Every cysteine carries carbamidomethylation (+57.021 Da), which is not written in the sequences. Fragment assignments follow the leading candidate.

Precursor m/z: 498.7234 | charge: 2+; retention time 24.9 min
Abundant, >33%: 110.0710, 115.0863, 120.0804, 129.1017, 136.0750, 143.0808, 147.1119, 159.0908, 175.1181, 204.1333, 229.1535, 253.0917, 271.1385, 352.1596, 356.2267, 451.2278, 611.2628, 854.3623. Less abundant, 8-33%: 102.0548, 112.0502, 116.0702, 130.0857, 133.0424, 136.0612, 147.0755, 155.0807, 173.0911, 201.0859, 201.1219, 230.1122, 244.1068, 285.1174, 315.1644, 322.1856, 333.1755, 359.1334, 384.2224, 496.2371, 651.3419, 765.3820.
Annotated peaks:
E immonium: 102.0548
a2: 115.0863
y1-H2O: 129.1017
y1-NH3: 130.0857
Y immonium: 136.0750
b2: 143.0808
y1: 147.1119
W immonium: 159.0908
y2: 204.1333
y3-H2O: 315.1644
y3: 333.1755
internal-GWD: 359.1334
y4: 496.2371
y5: 611.2628
y7: 854.3623
Best candidate: AAGWDYEGK (99%)
Mass error: -2.6 ppm | Matched intensity: 45% | Bond coverage: 6 of 8 | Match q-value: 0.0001 | Protein: Src substrate cortactin-like (LOC116293864, A0A6P8HNF6) | Order not shown by the fragments: G3-W4

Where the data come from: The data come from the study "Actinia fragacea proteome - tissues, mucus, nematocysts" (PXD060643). Sample source (organism): Actinia fragacea. The sample: extract: SDT buffer protein extract, trypsin digest. Proteolysis was carried out with trypsin. The spectra come from Q Exactive HF, and fragmentation was by HCD.